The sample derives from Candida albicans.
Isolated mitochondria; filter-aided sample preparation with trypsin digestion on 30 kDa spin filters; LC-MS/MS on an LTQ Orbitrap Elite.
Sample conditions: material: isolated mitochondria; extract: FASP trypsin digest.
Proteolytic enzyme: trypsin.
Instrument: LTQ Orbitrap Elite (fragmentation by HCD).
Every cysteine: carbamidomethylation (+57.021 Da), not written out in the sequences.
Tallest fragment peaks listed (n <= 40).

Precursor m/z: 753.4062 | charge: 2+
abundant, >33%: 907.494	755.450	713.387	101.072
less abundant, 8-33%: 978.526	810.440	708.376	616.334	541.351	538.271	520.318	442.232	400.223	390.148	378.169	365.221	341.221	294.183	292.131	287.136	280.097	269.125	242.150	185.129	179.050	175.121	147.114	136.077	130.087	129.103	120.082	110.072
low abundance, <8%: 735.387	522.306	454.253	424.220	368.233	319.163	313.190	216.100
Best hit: ASQLQAPPPPPSSTK (0.99)
Molecular formula: C66H108N18O22 | Calculated mass: 1504.7886 Da | Mass error: +6.2 ppm | Explained intensity: 45% | Bonds covered: 8 of 14 | Organism: Candida albicans | Termini: one end was not made by the enzyme
Marked peaks:
* 147.11 = y1+
* 616.33 = y6+
* 713.39 = y7+
* 810.44 = y8+
* 907.49 = y9+
* 454.25 = y9++
* 978.53 = y10+
* 287.14 = b3+
* 400.22 = b4+
* 129.10 = y1-H2O+
* 130.09 = y1-NH3+
* 269.13 = b3-H2O+
* 313.19 = internal LQA
* 101.07 = immonium Q